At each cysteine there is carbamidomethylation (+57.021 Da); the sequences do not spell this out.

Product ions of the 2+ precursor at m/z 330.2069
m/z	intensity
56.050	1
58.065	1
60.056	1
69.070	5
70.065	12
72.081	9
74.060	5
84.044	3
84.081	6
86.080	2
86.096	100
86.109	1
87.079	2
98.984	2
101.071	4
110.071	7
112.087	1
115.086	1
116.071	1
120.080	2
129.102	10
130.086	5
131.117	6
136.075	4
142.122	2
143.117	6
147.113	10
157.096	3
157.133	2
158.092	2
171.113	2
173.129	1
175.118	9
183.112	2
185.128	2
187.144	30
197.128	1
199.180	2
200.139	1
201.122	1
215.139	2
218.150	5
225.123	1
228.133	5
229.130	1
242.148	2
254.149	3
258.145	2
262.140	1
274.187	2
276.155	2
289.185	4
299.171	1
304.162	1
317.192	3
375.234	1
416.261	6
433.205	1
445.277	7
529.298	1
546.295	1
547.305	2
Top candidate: TIGVAAK [85%]
Elemental formula: C29H54N8O9
Calculated mass: 658.4014 Da
Precursor mass error: -3.2 ppm
Matched intensity: 68%
Cleavages seen: 4 of 6
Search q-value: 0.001
Protein: Heat shock protein 105 kDa (HSPH1, Q92598)
Residues: 47-53
Precursor neutral mass: 658.399 Da
Ion assignments:
| m/z | ion |
|---|---|
| 147.11 | y1 |
| 218.15 | y2 |
| 289.19 | y3 |
| 445.28 | y5 |
| 215.14 | b2 |
| 129.10 | y1-H2O |
| 130.09 | y1-NH3 |
| 200.14 | y2-H2O |
| 201.12 | y2-NH3 |
| 197.13 | b2-H2O |
| 254.15 | b3-H2O |
| 74.06 | a1 |
| 187.14 | a2 |
| 143.12 | IG-CO internal |
| 157.10 | GV internal |
| 171.11 | IG internal |
| 228.13 | GVA internal |
| 242.15 | VAA internal |
| 299.17 | GVAA internal |
| 72.08 | Imm-V |
| 84.08 | Imm-K-NH3 |
| 86.10 | Imm-L/I |

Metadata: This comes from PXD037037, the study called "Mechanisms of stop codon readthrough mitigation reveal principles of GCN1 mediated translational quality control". The study covers Caenorhabditis elegans and Homo sapiens. Peptides were generated by digestion with trypsin. Fragmentation was carried out by HCD, with Q Exactive HF as the instrument.